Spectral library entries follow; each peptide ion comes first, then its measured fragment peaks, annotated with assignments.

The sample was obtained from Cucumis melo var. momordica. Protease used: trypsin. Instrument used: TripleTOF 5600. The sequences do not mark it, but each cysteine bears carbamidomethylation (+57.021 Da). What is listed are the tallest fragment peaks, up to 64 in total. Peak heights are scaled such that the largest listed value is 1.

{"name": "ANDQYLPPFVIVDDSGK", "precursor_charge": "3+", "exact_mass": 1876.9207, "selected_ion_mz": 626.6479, "moz": [120.081, 128.095, 129.101, 130.065, 136.076, 156.089, 159.113, 160.111, 186.084, 187.108, 244.093, 291.166, 301.112, 342.178, 406.189, 407.166, 429.172, 441.250, 474.200, 485.083, 486.197, 503.207, 521.226, 523.210, 530.193, 573.337, 575.209, 587.310, 587.813, 592.237, 593.240, 620.284, 660.294, 661.352, 688.286, 689.299, 705.331, 706.320, 714.375, 733.372, 747.404, 781.350, 802.384, 832.435, 833.445, 838.872, 843.258, 844.474, 883.459, 889.445, 941.524, 979.511, 1038.551, 1046.499, 1047.485, 1076.559, 1077.566, 1146.551, 1173.630, 1174.622, 1175.643, 1658.720, 1677.702, 1694.727], "I": [0.20, 0.13, 0.10, 0.16, 0.26, 0.08, 0.57, 0.11, 0.08, 0.10, 0.10, 0.09, 0.08, 0.07, 0.11, 0.09, 0.10, 0.24, 0.07, 0.08, 0.08, 0.11, 0.45, 0.08, 0.08, 0.11, 0.11, 0.15, 0.39, 0.15, 0.17, 1.00, 0.11, 0.10, 0.08, 0.17, 0.26, 0.12, 0.09, 0.68, 0.22, 0.08, 0.12, 0.16, 0.29, 0.14, 0.12, 0.42, 0.08, 0.08, 0.47, 0.10, 0.12, 0.15, 0.17, 0.18, 0.21, 0.14, 0.09, 0.22, 0.08, 0.23, 0.22, 0.26], "annotation": ["imm. F", "", "y1-H2O", "", "imm. Y", "", "", "", "b2", "y2-NH3", "internal DQ", "y3", "b3", "internal PPF", "y4", "", "b4", "internal PPFV", "", "", "", "y5-H2O", "y5", "", "", "", "b5-NH3", "y11²⁺", "", "b5", "", "y6", "", "", "b6-NH3", "", "b6", "", "", "y7", "", "", "b7", "y8", "", "", "", "", "", "", "", "y9", "", "b9", "", "y10", "y10 isotope", "", "y11", "", "", "", "", ""]}
Certainty: 99%

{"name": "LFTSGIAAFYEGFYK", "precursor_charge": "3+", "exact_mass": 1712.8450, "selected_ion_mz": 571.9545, "moz": [102.055, 103.055, 120.081, 129.103, 130.075, 136.075, 147.112, 159.087, 265.118, 283.145, 292.165, 293.114, 310.176, 311.155, 334.139, 341.181, 350.135, 375.187, 403.228, 412.222, 413.215, 440.198, 449.754, 457.245, 460.260, 469.201, 470.229, 488.251, 497.202, 506.253, 511.249, 514.266, 554.262, 559.285, 575.322, 590.275, 601.332, 615.265, 619.348, 625.302, 627.355, 630.324, 632.274, 643.306, 654.359, 672.369, 703.372, 704.388, 715.409, 725.398, 743.410, 749.399, 777.398, 801.481, 806.367, 806.371, 862.478, 890.474, 953.439, 953.444, 1024.477, 1053.547, 1095.498, 1096.517], "I": [0.04, 0.02, 0.69, 0.03, 0.05, 0.55, 0.07, 0.02, 0.04, 0.13, 0.02, 0.03, 0.13, 0.06, 0.03, 0.02, 0.03, 0.03, 0.02, 0.02, 0.02, 0.02, 0.03, 0.05, 0.04, 0.03, 0.04, 0.13, 0.03, 0.02, 0.02, 0.42, 0.02, 0.06, 0.02, 0.02, 0.17, 0.02, 0.02, 0.06, 0.02, 0.13, 0.03, 0.61, 0.03, 0.40, 0.02, 0.03, 0.06, 0.04, 0.33, 0.02, 0.04, 0.02, 0.04, 1.00, 0.02, 0.29, 0.47, 0.02, 0.15, 0.03, 0.02, 0.04], "annotation": ["imm. E", "", "imm. F", "y1-H2O", "", "imm. Y", "y1", "", "internal YE-CO", "", "y2-H2O", "internal YE", "y2", "", "internal EGF", "", "internal YEG", "", "", "", "", "", "", "y3", "", "", "", "b5-H2O", "internal FYEG", "", "", "y4", "", "", "", "", "b6-H2O", "", "b6", "y5-H2O", "", "", "", "y5", "", "b7-H2O", "", "", "", "", "b8-H2O", "", "", "", "", "y6", "", "b9-H2O", "y7", "", "y8", "b10-H2O", "", ""]}
Certainty: 99%

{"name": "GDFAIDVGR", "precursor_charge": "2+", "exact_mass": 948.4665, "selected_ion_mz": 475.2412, "moz": [120.080, 127.051, 129.106, 130.077, 145.061, 173.058, 175.119, 191.117, 215.112, 219.114, 232.138, 233.168, 235.106, 274.123, 302.117, 320.126, 331.209, 334.135, 345.155, 346.150, 363.163, 373.151, 391.164, 429.209, 446.237, 459.261, 504.239, 505.254, 559.321, 594.363, 611.363, 618.357, 619.314, 630.357, 632.371, 646.345, 682.408, 708.415, 777.425, 777.429, 931.464], "I": [0.51, 0.02, 0.01, 0.01, 0.01, 0.04, 0.02, 0.06, 0.02, 0.08, 0.05, 0.01, 0.02, 0.02, 0.01, 0.26, 0.18, 0.01, 0.06, 0.01, 0.04, 0.04, 0.16, 0.01, 0.58, 0.03, 0.02, 0.01, 1.00, 0.01, 0.01, 0.03, 0.02, 0.60, 0.01, 0.03, 0.02, 0.02, 0.03, 0.12, 0.02], "annotation": ["imm. F", "", "", "", "a2", "b2", "y1", "internal FA-CO", "y2-NH3", "internal FA", "y2", "", "", "", "b3-H2O", "b3", "y3", "", "", "", "", "b4-H2O", "b4", "y4-NH3", "y4", "", "b5", "", "y5", "", "", "", "", "y6", "", "", "", "", "y7", "", ""]}
Certainty: 99%

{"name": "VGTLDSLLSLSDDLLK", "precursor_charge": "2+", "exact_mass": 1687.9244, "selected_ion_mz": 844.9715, "moz": [129.103, 147.113, 201.125, 213.117, 240.134, 254.150, 258.146, 260.197, 316.154, 325.225, 343.233, 353.220, 371.222, 373.285, 387.185, 399.185, 440.253, 468.242, 486.255, 488.301, 528.290, 535.330, 537.265, 538.264, 542.305, 554.324, 555.275, 569.289, 573.286, 587.298, 603.334, 625.359, 641.366, 650.350, 651.328, 658.376, 668.357, 686.369, 690.364, 700.378, 714.373, 716.368, 737.394, 744.372, 755.405, 771.442, 781.439, 799.458, 803.454, 831.430, 836.467, 857.464, 868.479, 886.495, 890.482, 1003.565, 1116.652, 1203.681, 1300.701, 1316.663, 1318.712, 1431.810, 1670.924, 1688.943], "I": [0.03, 0.08, 0.03, 0.03, 0.05, 0.03, 0.20, 0.04, 0.03, 0.08, 0.09, 0.08, 0.03, 0.06, 0.08, 0.03, 0.05, 0.08, 0.14, 0.08, 0.03, 0.03, 0.03, 0.04, 0.03, 0.03, 0.08, 0.03, 0.04, 0.05, 0.06, 0.03, 0.03, 0.04, 0.03, 0.04, 0.16, 0.09, 0.35, 0.04, 0.03, 0.03, 0.03, 0.03, 0.03, 0.03, 0.07, 0.09, 0.25, 0.03, 0.03, 0.03, 0.06, 0.04, 1.00, 0.96, 0.29, 0.40, 0.06, 0.03, 0.58, 0.11, 0.10, 0.15], "annotation": ["a2", "y1", "internal SL", "", "b3-H2O", "", "b3", "y2", "", "", "a4", "b4-H2O", "b4", "y3", "internal GTLD", "", "", "b5-H2O", "b5", "y4", "", "", "", "", "", "", "b6-H2O", "", "b6", "", "y5", "", "", "", "", "a7", "b7-H2O", "b7", "y6", "", "", "", "", "", "", "", "b8-H2O", "b8", "y7", "", "precursor-NH3²⁺", "", "b9-H2O", "b9", "y8", "y9", "y10", "y11", "y12-H2O", "b13", "y12", "y13", "", ""]}
Certainty: 99%